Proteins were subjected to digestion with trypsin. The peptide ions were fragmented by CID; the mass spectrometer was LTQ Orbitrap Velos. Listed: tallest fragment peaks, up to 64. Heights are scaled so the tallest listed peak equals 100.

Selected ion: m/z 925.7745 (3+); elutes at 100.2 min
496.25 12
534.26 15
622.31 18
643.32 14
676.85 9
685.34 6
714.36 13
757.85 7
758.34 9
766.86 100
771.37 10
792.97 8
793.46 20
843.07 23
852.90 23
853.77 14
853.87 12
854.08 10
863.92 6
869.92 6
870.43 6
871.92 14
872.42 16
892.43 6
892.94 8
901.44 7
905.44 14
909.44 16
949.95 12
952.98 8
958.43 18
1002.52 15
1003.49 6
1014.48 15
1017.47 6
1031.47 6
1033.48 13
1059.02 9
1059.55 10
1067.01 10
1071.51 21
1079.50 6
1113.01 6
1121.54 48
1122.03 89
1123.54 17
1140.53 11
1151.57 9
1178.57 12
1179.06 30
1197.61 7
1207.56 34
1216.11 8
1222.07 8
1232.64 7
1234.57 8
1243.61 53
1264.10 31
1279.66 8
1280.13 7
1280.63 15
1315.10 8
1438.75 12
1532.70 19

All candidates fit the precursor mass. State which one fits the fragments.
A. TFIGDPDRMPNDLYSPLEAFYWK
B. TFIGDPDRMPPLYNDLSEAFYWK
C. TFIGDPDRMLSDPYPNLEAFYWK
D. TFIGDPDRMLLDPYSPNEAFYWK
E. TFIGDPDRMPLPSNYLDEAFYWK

E.

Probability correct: 0.99
Interpreted peaks:
496.25 y3
534.26 b5
622.31 b11^2
643.32 y4
714.36 y5
757.85 y12-H2O^2
758.34 y12-NH3^2
766.86 y12^2
771.37 b14^2
843.07 y21^3
852.90 b15^2
871.92 y14^2
872.42 y14^2 13C
909.44 b16^2
958.43 y7
1031.47 b18^2
1033.48 b9
1067.01 b19^2
1071.51 y8
1113.01 y18-NH3^2
1121.54 y18^2
1122.03 y18^2 13C
1140.53 b20^2
1179.06 y19^2
1207.56 y20^2
1222.07 b21^2
1234.57 y9
1243.61 b11
1264.10 y21^2
1315.10 b22^2
1532.70 y12